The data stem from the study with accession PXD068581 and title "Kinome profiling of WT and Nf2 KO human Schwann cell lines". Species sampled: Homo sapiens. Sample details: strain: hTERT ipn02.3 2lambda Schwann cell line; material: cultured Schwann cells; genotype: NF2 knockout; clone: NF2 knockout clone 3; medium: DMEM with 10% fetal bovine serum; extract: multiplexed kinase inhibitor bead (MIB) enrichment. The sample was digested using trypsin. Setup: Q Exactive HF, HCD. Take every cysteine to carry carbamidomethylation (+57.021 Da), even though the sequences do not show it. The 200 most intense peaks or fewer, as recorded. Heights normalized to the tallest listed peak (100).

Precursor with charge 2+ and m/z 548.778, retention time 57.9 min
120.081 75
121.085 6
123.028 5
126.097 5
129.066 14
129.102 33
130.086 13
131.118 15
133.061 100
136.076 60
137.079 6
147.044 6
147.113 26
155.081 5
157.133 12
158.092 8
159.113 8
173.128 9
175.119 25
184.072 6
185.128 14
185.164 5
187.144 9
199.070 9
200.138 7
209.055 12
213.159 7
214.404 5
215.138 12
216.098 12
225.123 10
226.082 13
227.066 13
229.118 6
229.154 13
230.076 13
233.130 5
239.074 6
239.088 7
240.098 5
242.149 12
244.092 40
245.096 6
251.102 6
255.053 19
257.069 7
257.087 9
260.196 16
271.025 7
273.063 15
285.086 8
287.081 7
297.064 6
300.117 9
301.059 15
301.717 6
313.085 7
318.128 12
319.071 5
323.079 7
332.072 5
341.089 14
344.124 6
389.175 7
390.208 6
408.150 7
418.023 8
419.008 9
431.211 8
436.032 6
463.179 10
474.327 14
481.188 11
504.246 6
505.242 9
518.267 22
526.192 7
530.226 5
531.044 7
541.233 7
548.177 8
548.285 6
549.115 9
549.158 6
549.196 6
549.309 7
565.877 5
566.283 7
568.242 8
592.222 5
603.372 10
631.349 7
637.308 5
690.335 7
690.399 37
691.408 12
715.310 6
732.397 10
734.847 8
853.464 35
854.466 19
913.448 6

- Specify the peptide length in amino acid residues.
  Number of residues: 9.

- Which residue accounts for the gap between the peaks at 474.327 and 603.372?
  The peaks are 129.045 apart, matching glutamate (E) with residue mass 129.043.

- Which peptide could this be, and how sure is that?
  #1 DQYSETLLK | confident, 99%

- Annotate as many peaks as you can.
  y1-H2O: 129.102
y1-NH3: 130.086
imm(Y): 136.076
imm(Y) isotope: 137.079
y1: 147.113
a2: 216.098
b2-H2O: 226.082
b2-NH3: 227.066
y4-NH3^2+: 229.154
b2: 244.092
b2 isotope: 245.096
y2: 260.196
int. SET-H2O: 300.117
int. SET: 318.128
int. SETL: 431.211
y4: 474.327
int. YSET: 481.188
y5: 603.372
y6: 690.399
y6 isotope: 691.408
y7: 853.464
y7 isotope: 854.466

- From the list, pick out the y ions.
  y1, y2, y4, y5, y6 and y7.

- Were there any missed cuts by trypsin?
  None were missed.

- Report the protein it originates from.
  Exocyst complex component 6B (EXOC6B, Q9Y2D4), residues 431 to 439.